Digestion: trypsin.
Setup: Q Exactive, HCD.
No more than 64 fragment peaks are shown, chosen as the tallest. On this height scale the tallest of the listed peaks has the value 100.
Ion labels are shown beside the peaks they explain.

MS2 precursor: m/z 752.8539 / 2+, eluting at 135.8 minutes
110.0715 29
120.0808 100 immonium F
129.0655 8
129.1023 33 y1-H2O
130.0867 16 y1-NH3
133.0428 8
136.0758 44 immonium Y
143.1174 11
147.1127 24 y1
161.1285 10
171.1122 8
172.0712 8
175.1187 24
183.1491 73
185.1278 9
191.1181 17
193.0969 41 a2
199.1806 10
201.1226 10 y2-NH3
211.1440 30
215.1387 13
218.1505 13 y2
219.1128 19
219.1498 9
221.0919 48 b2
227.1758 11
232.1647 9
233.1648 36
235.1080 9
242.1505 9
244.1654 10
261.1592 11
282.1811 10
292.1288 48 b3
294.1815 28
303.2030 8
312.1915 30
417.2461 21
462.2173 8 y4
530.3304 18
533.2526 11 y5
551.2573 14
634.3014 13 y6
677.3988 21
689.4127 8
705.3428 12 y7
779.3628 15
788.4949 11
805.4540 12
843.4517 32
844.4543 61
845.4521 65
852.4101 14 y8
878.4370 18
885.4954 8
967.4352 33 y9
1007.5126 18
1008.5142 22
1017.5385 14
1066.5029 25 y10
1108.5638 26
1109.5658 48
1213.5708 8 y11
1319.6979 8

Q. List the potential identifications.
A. GYAFVDFATAEDAK (near certain)

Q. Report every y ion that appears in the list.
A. y1, y2, y4, y5, y6, y7, y8, y9, y10 and y11.